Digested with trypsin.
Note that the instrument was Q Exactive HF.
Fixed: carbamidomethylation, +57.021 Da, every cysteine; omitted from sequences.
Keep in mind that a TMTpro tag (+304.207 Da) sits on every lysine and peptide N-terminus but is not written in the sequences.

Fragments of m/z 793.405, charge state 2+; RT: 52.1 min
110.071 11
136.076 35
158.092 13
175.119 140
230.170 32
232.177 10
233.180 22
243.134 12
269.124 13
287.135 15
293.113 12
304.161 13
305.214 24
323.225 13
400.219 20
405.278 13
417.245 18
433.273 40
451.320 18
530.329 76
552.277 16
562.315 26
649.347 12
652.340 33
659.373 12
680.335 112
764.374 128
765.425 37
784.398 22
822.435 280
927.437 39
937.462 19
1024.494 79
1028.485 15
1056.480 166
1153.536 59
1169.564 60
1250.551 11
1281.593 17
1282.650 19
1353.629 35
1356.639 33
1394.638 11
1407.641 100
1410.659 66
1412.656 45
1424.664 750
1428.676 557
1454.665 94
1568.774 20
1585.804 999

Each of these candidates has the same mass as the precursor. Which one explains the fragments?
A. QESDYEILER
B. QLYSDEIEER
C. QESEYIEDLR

Answer: A
Matched b and y ions by option: 17 for A, 5 for B and 7 for C.

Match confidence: 0.99
Fragment assignments: 136.08 (imm Y); 158.09 (y1-NH3+); 175.12 (y1+); 287.14 (y2-NH3+); 304.16 (y2+); 305.21 (tag ion); 400.22 (y3-NH3+); 405.28 (a1+); 417.25 (y3+); 433.27 (b1+); 530.33 (y4+); 562.32 (b2+); 649.35 (b3+); 659.37 (y5+); 764.37 (b4+); 784.40 (precursor-H2O++); 822.44 (y6+); 927.44 (b5+); 937.46 (y7+); 1024.49 (y8+); 1028.49 (a6+); 1056.48 (b6+); 1153.54 (y9+); 1169.56 (b7+); 1282.65 (b8+); 1585.80 (precursor+)